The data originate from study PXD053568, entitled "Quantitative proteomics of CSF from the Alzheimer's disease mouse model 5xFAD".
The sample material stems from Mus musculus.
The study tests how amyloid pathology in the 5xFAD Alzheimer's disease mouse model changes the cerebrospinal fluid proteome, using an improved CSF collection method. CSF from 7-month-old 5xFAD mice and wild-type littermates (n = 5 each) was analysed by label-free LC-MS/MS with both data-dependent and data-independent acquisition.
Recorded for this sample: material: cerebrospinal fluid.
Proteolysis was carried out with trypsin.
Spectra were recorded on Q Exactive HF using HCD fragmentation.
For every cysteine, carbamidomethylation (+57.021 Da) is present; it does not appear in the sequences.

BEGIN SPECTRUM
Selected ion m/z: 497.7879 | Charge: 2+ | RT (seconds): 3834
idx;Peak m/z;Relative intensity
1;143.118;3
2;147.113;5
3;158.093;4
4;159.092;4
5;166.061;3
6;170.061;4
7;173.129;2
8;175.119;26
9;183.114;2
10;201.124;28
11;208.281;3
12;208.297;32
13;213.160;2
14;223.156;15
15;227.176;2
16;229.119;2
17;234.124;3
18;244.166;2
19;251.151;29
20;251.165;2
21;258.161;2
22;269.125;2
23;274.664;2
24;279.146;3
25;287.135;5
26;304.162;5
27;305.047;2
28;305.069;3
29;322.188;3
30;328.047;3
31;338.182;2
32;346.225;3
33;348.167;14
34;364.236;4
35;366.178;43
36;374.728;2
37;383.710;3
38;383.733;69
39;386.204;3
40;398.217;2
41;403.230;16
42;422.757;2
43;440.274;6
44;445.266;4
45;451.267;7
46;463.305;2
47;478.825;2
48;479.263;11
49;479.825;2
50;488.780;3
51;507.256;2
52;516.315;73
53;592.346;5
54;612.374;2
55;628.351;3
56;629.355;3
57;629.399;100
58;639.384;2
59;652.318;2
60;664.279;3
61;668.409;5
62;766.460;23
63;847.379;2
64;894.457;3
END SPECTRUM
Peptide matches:
1. DLHLLVER - 99%
Mods: none
Intensity explained: 80%
Backbone bonds with an ion: 7 of 7
Labelled peaks:
175.119,y1 +R
304.162,y2 +E
403.230,y3 +V
516.315,y4 +L
629.399,y5 +L
766.460,y6 +H
383.733,y6(2+)
440.274,y7(2+) +L
229.119,b2 +DL
366.178,b3 +H
479.263,b4 +L
592.346,b5 +L
158.093,y1-NH3
287.135,y2-NH3
386.204,y3-NH3
612.374,y5-NH3
374.728,y6-H2O(2+)
348.167,b3-H2O
201.124,a2
338.182,a3
451.267,a4
488.780,precursor-H2O(2+)
213.160,LV internal
223.156,LH-CO internal
227.176,LL internal
251.151,LH internal
364.236,LHL internal
463.305,HLLV internal